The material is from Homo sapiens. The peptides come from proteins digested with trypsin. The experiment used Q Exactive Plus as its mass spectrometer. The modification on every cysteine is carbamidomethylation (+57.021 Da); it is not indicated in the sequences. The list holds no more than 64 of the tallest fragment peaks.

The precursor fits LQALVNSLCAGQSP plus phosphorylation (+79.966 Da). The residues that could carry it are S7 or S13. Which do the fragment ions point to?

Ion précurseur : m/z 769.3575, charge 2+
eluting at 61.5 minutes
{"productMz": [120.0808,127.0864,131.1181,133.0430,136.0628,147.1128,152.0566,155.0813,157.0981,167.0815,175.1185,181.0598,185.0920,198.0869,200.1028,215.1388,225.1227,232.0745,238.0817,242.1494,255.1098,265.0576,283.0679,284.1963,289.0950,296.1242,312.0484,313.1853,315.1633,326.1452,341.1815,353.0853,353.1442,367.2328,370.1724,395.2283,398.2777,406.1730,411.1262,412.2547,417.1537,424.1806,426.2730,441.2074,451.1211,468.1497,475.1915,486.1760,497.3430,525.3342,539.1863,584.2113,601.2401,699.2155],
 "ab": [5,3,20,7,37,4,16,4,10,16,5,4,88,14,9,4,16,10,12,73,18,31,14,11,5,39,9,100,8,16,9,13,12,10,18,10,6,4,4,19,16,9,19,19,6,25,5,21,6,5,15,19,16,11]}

y2 at 283.0679, y4 at 468.1497 and y5 at 539.1863: consistent with S13, not with S7. The residue carrying it is S13: LQALVNSLCAGQS[+79.9663]P.

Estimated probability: 0.99
Marked peaks: y2 283.0679 | y3 411.1262 | y4 468.1497 | y5 539.1863 | y6 699.2155 | b2 242.1494 | b3 313.1853 | b4 426.2730 | b5 525.3342 | y2-H3PO4 185.0920 | y2-H2O 265.0576 | y4-H3PO4 370.1724 | y4-NH3 451.1211 | y5-H3PO4 441.2074 | y6-H3PO4 601.2401 | b2-NH3 225.1227 | a4 398.2777 | a5 497.3430 | internal QA 200.1028 | internal CA 232.0745 | internal ALV 284.1963 | internal CAG 289.0950 | internal NSL 315.1633 | internal GQS[+79.9663] 353.0853 | internal QALV 412.2547 | internal CAGQ 417.1537 | imm(C(cam)) 133.0430